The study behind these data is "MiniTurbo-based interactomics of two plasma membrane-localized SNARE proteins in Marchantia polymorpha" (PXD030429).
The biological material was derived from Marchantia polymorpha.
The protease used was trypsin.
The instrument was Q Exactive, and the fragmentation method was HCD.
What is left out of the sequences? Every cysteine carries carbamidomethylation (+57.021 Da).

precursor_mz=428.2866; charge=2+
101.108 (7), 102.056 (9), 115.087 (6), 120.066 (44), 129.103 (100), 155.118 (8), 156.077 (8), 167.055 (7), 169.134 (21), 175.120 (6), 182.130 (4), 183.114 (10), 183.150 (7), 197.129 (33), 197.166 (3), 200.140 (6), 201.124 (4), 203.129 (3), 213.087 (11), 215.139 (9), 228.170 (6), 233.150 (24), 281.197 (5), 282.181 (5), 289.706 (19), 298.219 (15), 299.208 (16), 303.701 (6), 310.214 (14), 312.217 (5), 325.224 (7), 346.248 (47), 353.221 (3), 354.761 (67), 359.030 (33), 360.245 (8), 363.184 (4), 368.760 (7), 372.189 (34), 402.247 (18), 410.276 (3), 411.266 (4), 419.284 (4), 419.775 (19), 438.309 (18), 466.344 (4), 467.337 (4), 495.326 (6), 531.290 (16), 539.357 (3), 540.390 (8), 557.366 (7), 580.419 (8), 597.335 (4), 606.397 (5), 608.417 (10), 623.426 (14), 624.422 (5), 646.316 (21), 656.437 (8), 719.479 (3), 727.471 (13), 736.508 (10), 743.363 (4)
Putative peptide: KAVKPVLT 0.98
PTMs: none
Cleavages seen: 5 of 7
Measured neutral mass: 854.559 Da
Order not shown by the fragments: K4-V6
Labelled peaks: 101.11 a1+, 102.06 y1-H2O+, 120.07 y1+, 182.13 b2-H2O+, 183.11 b2-NH3+, 200.14 b2+, 215.14 y2-H2O+, 233.15 y2+, 281.20 b3-H2O+, 282.18 b3-NH3+, 299.21 b3+, 303.70 b6-NH3++, 310.21 internal-PVL, 312.22 b6++, 325.22 internal-VKP, 360.25 b7-NH3++, 368.76 b7++, 410.28 b4-NH3+, 411.27 y4-H2O+, 419.28 precursor-H2O++, 419.78 precursor-NH3++, 438.31 internal-KPVL, 539.36 y5-H2O+, 557.37 y5+, 606.40 b6-NH3+, 623.43 b6+, 656.44 y6+, 719.48 b7-NH3+, 727.47 y7+, 736.51 b7+